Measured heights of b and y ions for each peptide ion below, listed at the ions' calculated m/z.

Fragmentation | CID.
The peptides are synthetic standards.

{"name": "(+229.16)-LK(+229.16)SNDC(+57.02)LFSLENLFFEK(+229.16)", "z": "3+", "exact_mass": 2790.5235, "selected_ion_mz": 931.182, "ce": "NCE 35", "masses": [343.254, 376.276, 451.297, 505.318, 508.811, 588.826, 634.858, 645.368, 652.387, 700.512, 718.902, 751.908, 762.418, 787.544, 799.455, 818.960, 883.482, 888.466, 901.587, 912.539, 940.503, 997.045, 1016.614, 1026.582, 1070.579, 1144.114, 1155.625, 1176.645, 1208.635, 1225.146, 1268.709, 1289.729, 1355.741, 1436.797, 1502.809, 1523.829, 1615.893, 1636.913, 1765.956, 1775.924], "heights": [1, 20, 2, 21, 51, 16, 2, 36, 63, 2, 57, 1, 51, 2, 100, 31, 96, 2, 3, 18, 51, 98, 10, 36, 41, 20, 30, 3, 43, 2, 10, 8, 14, 9, 6, 2, 1, 3, 3, 8], "label": ["b1", "y1", "b4(2+)", "y2", "b5(2+)", "b6(2+)", "y8(2+)", "b7(2+)", "y3", "b2", "b8(2+)", "y10(2+)", "b9(2+)", "b3", "y4", "b10(2+)", "b11(2+)", "y12(2+)", "b4", "y5", "b12(2+)", "b13(2+)", "b5", "y6", "b14(2+)", "b15(2+)", "y7", "b6", "b16(2+)", "y16(2+)", "y8", "b7", "y9", "b8", "y10", "b9", "y11", "b10", "b11", "y12"]}

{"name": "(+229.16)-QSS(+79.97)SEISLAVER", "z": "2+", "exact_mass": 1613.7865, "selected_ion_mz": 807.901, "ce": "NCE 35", "masses": [304.162, 358.229, 403.230, 445.261, 458.759, 474.267, 585.774, 587.351, 612.259, 629.290, 674.383, 699.291, 787.467, 828.334, 916.510, 941.418, 1003.542, 1028.450, 1141.534, 1170.540, 1212.571, 1257.572, 1311.640, 1440.682], "heights": [7, 40, 12, 22, 4, 30, 8, 22, 4, 6, 73, 12, 57, 18, 9, 34, 100, 4, 66, 8, 14, 31, 9, 22], "label": ["y2", "b1", "y3", "b2", "y8(2+)", "y4", "y10(2+)", "y5", "b3", "y11(2+)", "y6", "b4", "y7", "b5", "y8", "b6", "y9", "b7", "b8", "y10", "b9", "y11", "b10", "b11"]}

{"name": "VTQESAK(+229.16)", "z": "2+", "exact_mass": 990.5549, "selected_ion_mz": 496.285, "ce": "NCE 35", "masses": [201.123, 329.182, 376.276, 396.227, 446.750, 447.313, 458.225, 534.345, 545.257, 616.294, 663.387, 791.446], "heights": [4, 8, 100, 92, 25, 84, 43, 87, 21, 29, 60, 10], "label": ["b2", "b3", "y1", "y5(2+)", "y6(2+)", "y2", "b4", "y3", "b5", "b6", "y4", "y5"]}

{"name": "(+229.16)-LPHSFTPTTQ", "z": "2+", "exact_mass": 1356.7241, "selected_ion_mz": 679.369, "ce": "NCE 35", "masses": [248.124, 343.254, 349.172, 406.237, 446.225, 456.761, 505.287, 547.272, 555.811, 577.366, 606.335, 664.398, 781.373, 811.466, 912.514, 1015.484, 1110.615, 1211.662], "heights": [8, 8, 1, 2, 42, 13, 2, 44, 14, 15, 29, 7, 3, 27, 100, 8, 7, 3], "label": ["y2", "b1", "y3", "b5(2+)", "y4", "b6(2+)", "b7(2+)", "y5", "b8(2+)", "b3", "b9(2+)", "b4", "y7", "b5", "b6", "y9", "b8", "b9"]}

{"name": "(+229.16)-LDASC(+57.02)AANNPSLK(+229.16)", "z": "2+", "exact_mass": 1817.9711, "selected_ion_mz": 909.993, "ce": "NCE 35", "masses": [343.254, 376.276, 458.281, 489.360, 529.318, 576.392, 616.350, 673.445, 681.356, 738.869, 776.381, 787.488, 847.418, 918.455, 972.568, 1032.498, 1043.605, 1146.541, 1203.635, 1243.594, 1290.667, 1330.626, 1361.704, 1443.710, 1476.731], "heights": [11, 46, 70, 16, 16, 8, 19, 100, 3, 22, 22, 32, 38, 16, 32, 35, 22, 84, 22, 3, 24, 14, 65, 24, 24], "label": ["b1", "y1", "b2", "y2", "b3", "y3", "b4", "y4", "y11(2+)", "y12(2+)", "b5", "y5", "b6", "b7", "y7", "b8", "y8", "b9", "y9", "b10", "y10", "b11", "y11", "b12", "y12"]}

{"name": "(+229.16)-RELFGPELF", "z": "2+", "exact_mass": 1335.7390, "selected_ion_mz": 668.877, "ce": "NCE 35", "masses": [279.170, 386.271, 388.237, 416.748, 465.274, 505.266, 515.314, 529.795, 562.287, 586.337, 628.398, 709.356, 775.466, 822.440, 832.488, 1058.583, 1171.667], "heights": [2, 3, 2, 4, 12, 2, 22, 100, 1, 36, 4, 1, 8, 1, 7, 11, 2], "label": ["y2", "b1", "b4(2+)", "b5(2+)", "b6(2+)", "y4", "b2", "b7(2+)", "y5", "b8(2+)", "b3", "y6", "b4", "y7", "b5", "b7", "b8"]}

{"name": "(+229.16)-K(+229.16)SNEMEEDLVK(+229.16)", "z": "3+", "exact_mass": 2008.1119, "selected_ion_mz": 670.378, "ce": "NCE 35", "masses": [294.218, 337.734, 376.276, 394.755, 459.276, 475.344, 524.797, 587.428, 588.428, 589.318, 653.839, 703.455, 711.353, 711.853, 767.895, 788.503, 817.429, 832.498, 917.546, 961.540, 1048.586, 1092.581, 1177.629, 1221.623, 1421.698, 1422.698], "heights": [2, 1, 30, 6, 28, 31, 18, 5, 38, 42, 29, 18, 100, 33, 36, 1, 19, 15, 13, 10, 2, 9, 2, 1, 2, 2], "label": ["b1(2+)", "b2(2+)", "y1", "b3(2+)", "b4(2+)", "y2", "b5(2+)", "b1", "y3", "b6(2+)", "b7(2+)", "y4", "b8(2+)", "y10(2+)", "b9(2+)", "b3", "b10(2+)", "y5", "b4", "y6", "b5", "y7", "b6", "y8", "b8", "y10"]}